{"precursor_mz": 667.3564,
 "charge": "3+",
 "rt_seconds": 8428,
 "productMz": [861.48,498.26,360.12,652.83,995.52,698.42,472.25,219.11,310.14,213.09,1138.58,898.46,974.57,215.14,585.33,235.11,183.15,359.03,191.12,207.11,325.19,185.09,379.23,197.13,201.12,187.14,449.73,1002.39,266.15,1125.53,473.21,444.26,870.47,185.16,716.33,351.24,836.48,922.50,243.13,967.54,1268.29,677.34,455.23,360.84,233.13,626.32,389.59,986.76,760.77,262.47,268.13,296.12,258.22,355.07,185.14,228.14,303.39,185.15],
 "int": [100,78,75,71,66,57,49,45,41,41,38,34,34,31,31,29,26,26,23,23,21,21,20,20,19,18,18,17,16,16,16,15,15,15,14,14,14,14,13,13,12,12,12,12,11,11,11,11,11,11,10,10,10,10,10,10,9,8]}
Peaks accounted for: y4 444.26, y8 898.46, y8 2+ 449.73, y9 +P 995.52, y9 2+ 498.26, y12 2+ +PPD 652.83, b2 +AF 219.11, a2 191.12, int. PAP 266.15, int. PPD 310.14, int. PAPL 379.23
Possible peptides:
1) AFVPAPLPPDPPLEDTPAR (confidence 0.90)
Elemental formula: C93H142N22O27; Explained intensity: 30%; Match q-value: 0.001; Protein match: Fido domain-containing protein (CT0678, Q8KEL0); Taxon: Chlorobaculum tepidum; Precursor neutral mass: 1999.047 Da; Order taken from the database: A1-F2, V3-L7, P8-D10, P12-D15, T16-R19

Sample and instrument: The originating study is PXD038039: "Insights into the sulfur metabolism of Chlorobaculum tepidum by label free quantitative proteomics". Sample: Chlorobaculum tepidum TLS. The sample: material: whole cell lysate; time: 40 hours post incubation. The peptides come from proteins digested with trypsin. Precursors were fragmented using HCD.